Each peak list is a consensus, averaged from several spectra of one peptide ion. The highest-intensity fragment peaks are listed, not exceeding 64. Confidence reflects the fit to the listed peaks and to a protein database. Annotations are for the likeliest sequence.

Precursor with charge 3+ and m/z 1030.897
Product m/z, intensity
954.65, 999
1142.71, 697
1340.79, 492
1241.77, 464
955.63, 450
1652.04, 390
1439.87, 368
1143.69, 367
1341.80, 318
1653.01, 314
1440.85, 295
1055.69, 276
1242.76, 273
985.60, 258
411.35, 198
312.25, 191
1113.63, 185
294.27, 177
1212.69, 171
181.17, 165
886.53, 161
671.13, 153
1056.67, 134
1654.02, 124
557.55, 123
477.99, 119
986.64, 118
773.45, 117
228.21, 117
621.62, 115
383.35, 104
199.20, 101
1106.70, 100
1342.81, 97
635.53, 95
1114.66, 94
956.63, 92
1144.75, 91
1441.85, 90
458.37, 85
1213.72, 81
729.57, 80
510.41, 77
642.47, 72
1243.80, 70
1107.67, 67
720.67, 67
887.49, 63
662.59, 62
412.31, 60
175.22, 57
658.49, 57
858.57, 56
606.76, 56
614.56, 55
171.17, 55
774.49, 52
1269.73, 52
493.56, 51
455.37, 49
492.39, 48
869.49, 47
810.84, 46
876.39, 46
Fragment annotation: 175.22: y1, 458.37: y4, 294.27: y5^2, 658.49: y6, 729.57: y7, 954.65: y9, 477.99: y9^2, 1055.69: y10, 1142.71: y11, 1241.77: y12, 621.62: y12^2, 1652.04: y16, 642.47: b6, 773.45: b7, 886.53: b8, 985.60: b9, 493.56: b9^2, 1113.63: b10, 557.55: b10^2, 1212.69: b11, 606.76: b11^2, 1269.73: b12, 635.53: b12^2, 1439.87: b14, 720.67: b14^2, 455.37: b4-17, 869.49: b8-17, 858.57: a8, 671.13: b13^2 or y13^2, 1340.79: b13 or y13, 774.49: b7 iso1, 887.49: b8 iso1, 955.63: y9 iso1, 986.64: b9 iso1, 1056.67: y10 iso1, 1114.66: b10 iso1, 1143.69: y11 iso1, 1213.72: b11 iso1, 1242.76: y12 iso1, 1440.85: b14 iso1, 1653.01: y16 iso1
Shortlist:
  YGHNGLMLVQVGAVPTIVVSTPQAAEAVLR (99%)
Modified residues: none
Formula: C138H228N38O40S
Source protein: 3-hydroxyindolin-2-one monooxygenase (CYP71C1, Q43250)
Protein's organism: Zea mays
Residues the ladder does not order: Y1-L6, A13-V14, P15-V18, P22-Q23, A27-L29

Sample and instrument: Organism: Zea mays. Fragment ions were generated by HCD. Fragment masses are of low resolution, good to about 0.5 m/z.